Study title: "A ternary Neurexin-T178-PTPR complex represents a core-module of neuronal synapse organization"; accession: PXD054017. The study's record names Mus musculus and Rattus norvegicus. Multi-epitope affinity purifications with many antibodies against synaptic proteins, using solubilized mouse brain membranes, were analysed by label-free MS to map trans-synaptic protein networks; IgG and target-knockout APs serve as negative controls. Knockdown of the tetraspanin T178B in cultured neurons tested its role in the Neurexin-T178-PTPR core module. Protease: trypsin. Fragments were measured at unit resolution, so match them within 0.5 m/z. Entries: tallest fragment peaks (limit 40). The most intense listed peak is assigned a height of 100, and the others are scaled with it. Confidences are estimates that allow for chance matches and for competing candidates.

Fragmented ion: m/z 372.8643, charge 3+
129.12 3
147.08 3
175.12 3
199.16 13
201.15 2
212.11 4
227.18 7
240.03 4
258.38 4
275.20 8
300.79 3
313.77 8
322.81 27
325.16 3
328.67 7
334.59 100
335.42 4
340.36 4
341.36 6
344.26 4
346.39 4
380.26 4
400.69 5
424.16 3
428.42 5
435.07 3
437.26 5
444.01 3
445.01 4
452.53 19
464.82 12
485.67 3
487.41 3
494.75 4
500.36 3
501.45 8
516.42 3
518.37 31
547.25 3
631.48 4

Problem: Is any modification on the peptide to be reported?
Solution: No, there is none to report.

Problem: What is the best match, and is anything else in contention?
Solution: DPFRKDPNK [confident, 99%]

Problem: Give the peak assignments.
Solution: 147.08 y1, 452.53 y7^2, 501.45 y8^2, 334.59 y8^3, 322.81 b5^2, 380.26 b6^2, 313.77 b5-H2O^2

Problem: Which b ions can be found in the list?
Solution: b5 and b6.

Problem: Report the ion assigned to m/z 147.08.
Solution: m/z 147.08 represents y1, namely the last residue (K), charge 1+.